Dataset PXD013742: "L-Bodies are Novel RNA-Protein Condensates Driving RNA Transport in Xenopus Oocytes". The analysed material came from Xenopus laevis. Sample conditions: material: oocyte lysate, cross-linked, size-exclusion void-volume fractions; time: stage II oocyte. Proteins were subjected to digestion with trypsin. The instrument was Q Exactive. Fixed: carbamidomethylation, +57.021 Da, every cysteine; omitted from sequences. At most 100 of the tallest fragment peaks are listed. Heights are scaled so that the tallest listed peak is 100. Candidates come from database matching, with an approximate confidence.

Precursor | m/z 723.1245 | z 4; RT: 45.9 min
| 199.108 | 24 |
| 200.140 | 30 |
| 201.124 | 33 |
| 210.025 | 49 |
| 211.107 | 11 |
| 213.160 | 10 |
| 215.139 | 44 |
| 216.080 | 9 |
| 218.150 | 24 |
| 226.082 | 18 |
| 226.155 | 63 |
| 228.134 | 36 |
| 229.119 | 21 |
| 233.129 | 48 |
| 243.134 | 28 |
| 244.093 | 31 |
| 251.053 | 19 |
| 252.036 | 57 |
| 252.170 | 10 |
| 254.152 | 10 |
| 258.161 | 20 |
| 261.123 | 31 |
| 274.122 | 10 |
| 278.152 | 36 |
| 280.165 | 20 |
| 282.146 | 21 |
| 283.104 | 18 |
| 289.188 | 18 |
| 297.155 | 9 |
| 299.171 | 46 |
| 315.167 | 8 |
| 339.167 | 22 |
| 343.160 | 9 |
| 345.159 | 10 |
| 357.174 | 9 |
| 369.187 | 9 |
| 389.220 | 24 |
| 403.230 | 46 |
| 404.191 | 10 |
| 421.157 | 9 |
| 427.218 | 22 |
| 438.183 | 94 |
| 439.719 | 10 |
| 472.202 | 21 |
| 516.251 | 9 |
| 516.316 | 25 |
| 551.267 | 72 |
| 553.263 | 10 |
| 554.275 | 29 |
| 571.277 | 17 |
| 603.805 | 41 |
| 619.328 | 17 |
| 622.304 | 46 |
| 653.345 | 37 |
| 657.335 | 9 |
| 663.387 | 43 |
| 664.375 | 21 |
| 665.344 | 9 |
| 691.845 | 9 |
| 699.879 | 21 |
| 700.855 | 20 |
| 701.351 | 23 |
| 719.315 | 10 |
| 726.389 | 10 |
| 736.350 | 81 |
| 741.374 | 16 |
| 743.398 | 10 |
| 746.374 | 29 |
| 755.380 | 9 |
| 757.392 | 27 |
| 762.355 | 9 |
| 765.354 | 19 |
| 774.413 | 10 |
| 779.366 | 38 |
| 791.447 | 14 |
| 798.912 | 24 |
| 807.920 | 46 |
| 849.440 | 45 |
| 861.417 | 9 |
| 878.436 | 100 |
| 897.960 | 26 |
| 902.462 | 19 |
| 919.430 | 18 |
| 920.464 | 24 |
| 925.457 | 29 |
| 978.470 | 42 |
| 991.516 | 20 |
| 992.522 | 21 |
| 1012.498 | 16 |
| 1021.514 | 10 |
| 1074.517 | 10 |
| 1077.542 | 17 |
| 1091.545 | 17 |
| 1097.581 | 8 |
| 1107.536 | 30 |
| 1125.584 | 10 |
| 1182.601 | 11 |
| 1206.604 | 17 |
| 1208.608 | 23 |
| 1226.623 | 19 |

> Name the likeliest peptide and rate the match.
1) YPKPTVRPVCDSITPTVELNALCMK | near certain, 99%

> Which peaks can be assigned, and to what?
233.129 a2
261.123 b2
278.152 y2
299.171 int(LNA)
339.167 int(ELN-H2O)
345.159 int(ALC)
357.174 int(ELN)
389.220 b3
421.157 y3-NH3
427.218 int(PTVE)
438.183 y3
551.267 y4
622.304 y5
657.335 b11²⁺
691.845 b12-H2O²⁺
700.855 b12²⁺
701.351 b12²⁺+i
719.315 y6-NH3
736.350 y6
757.392 b13²⁺
798.912 b14-H2O²⁺
807.920 b14²⁺
849.440 y7
897.960 b16-H2O²⁺
978.470 y8
1012.498 b18-NH3²⁺
1077.542 y9
1125.584 b20-H2O²⁺